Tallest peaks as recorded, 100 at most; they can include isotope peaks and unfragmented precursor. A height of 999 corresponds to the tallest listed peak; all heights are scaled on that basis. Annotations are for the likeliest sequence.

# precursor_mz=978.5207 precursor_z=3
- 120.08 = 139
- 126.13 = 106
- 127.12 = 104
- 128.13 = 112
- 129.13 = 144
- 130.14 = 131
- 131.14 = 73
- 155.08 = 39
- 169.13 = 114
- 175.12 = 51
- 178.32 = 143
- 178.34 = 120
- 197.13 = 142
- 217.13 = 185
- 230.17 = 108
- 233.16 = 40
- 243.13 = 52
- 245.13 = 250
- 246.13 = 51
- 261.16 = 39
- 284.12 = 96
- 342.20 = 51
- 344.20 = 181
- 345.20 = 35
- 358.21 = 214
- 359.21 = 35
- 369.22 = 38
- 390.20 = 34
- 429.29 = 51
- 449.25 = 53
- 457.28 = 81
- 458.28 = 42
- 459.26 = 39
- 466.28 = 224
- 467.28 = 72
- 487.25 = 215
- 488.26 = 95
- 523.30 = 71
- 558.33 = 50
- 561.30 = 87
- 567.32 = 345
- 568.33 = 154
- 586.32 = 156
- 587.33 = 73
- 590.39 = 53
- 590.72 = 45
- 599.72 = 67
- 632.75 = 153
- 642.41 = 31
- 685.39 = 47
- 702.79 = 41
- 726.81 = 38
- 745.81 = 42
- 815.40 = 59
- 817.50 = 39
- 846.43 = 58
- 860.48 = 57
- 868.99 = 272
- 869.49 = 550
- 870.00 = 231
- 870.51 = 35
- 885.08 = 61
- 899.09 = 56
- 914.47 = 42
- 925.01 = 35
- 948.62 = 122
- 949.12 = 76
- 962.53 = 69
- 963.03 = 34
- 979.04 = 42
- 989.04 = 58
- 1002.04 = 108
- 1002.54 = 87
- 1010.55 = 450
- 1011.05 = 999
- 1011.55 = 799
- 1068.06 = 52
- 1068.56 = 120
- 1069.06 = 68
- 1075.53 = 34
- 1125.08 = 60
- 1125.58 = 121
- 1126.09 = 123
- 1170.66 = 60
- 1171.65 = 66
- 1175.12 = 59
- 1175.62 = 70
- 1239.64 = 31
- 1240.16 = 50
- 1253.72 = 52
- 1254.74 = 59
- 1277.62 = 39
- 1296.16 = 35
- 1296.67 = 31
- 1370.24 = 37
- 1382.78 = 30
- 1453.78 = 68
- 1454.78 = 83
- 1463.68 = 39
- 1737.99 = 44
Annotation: 120.08 immonium F, 126.13 reporter ion, 127.12 reporter ion, 128.13 reporter ion, 129.13 reporter ion, 130.14 reporter ion, 131.14 reporter ion, 169.13 a2, 175.12 y1, 197.13 b2, 230.17 whole tag, 284.12 PGE internal, 342.20 LEV internal, 344.20 b3, 345.20 b3 iso1, 358.21 PFL internal, 359.21 PFL internal iso1, 369.22 y3, 390.20 FLE internal, 429.29 a4, 449.25 y4-NH3, 457.28 b4, 458.28 b4 iso1, 466.28 y4, 467.28 y4 iso1, 487.25 PFLE internal, 488.26 PFLE internal iso1, 558.33 a5, 567.32 y5, 568.33 y5 iso1, 586.32 b5, 587.33 b5 iso1, 685.39 b6, 860.48 y14-NH3++, 868.99 y14++, 869.49 y14++ iso1, 870.00 y14++ iso2, 914.47 b8, 925.01 y15-NH3++, 1002.04 y17-NH3++, 1002.54 y17-NH3++ iso1, 1010.55 y17++, 1011.05 y17++ iso1, 1011.55 y17++ iso2, 1068.06 y18++, 1068.56 y18++ iso1, 1069.06 y18++ iso2, 1125.08 y19++, 1125.58 y19++ iso1, 1126.09 y19++ iso2, 1175.12 b20-H2O++, 1175.62 b20-H2O++ iso1, 1382.78 y10
Candidates, best first:
1. VPFLEVNDPGEPSGLETLK[TMT6plex]DTPPPR (99%)
Error: +0.6 ppm
Bonds covered: 13 of 24
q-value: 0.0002
Measured neutral mass: 2932.540 Da
Order not shown by the fragments: V1-P2, P9-E11, P12-L15, E16-D20

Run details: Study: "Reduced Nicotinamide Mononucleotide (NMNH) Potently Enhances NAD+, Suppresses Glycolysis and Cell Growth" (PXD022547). organism=Homo sapiens. Experimental condition: material: cultured cells. Digested with trypsin. MS instrument: Orbitrap Fusion Lumos | fragmentation: HCD.